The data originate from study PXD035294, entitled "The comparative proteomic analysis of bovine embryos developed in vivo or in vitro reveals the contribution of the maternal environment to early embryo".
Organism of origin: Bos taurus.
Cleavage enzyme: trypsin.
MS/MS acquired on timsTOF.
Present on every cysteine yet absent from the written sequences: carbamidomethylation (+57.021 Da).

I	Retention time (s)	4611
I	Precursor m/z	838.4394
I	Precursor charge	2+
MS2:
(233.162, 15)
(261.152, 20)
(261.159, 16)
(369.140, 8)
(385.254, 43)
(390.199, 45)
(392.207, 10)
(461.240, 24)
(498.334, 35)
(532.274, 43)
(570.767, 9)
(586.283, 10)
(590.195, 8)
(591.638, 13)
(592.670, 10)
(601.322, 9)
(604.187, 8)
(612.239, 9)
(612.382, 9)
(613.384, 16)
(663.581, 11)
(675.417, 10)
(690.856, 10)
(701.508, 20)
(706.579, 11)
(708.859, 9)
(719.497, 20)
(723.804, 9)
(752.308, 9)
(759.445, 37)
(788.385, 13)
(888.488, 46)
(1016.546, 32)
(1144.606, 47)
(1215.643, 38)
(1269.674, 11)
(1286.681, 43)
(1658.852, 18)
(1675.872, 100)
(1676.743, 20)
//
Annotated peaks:
1675.87	precursor
1144.61	y9
888.49	y7
390.20	b3
532.27	b5
385.25	y3
1286.68	y11
1215.64	y10
759.45	y6
498.33	y4
1016.55	y8
461.24	b4
261.16	b2
233.16	a2
788.39	b7
612.38	y5
Peptide candidates:
1. FLEAAQQEFNLPIR [99%]
Calculated mass: 1674.8730 Da
Explained intensity: 67%
Protein: GDP-mannose pyrophosphorylase A (GMPPA, A0A3Q1LUY6)
Position in protein: 68-81
Residues whose order the peaks leave open: F1-L2, P12-R14